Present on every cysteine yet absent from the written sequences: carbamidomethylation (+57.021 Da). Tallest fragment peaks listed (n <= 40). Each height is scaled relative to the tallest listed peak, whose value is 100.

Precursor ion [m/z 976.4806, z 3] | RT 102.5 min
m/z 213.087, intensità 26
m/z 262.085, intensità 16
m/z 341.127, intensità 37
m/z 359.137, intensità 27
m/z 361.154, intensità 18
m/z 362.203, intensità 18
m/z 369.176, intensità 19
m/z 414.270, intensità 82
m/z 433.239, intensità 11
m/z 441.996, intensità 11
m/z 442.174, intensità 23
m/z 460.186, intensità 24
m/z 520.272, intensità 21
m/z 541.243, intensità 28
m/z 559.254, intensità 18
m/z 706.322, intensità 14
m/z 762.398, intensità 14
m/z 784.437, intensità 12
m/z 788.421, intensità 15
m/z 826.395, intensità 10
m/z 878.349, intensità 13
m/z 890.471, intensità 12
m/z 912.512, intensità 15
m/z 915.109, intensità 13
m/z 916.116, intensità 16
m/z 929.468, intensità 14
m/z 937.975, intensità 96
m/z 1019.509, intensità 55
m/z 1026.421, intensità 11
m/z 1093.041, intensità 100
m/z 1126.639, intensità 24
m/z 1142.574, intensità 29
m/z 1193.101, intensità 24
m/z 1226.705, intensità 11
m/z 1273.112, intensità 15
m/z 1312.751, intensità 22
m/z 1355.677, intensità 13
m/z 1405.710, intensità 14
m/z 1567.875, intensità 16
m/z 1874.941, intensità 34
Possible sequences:
  AIPTCTVFYPSDAVSTERAVELSANTK (strong, 90%)
Modifications: only the fixed ones
Monoisotopic mass: 2926.4382 Da
Bond coverage: 12 of 26
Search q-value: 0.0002
Annotated peaks: {"int(TC)": 262.085, "int(PTC-18)": 341.127, "int(PTC)": 359.137, "int(CTV)": 361.154, "y3": 362.203, "y4": 433.239, "int(PTCT)": 460.186, "y5": 520.272, "int(PTCTV)": 559.254, "int(PTCTVF)": 706.322, "y7": 762.398, "y15^2": 788.421, "y25^3": 915.109, "y18-17^2": 929.468, "y18^2": 937.975, "y19^2": 1019.509, "y20^2": 1093.041, "y21^2": 1142.574, "y22^2": 1193.101, "y23^2": 1273.112, "y18": 1874.941}

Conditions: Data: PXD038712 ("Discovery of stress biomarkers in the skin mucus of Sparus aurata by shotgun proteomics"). The biological source of the sample is Sparus aurata. Sample details: material: skin mucus; treatment: hypoxia. Proteins were digested with trypsin. Mass spectrometer used: Q Exactive.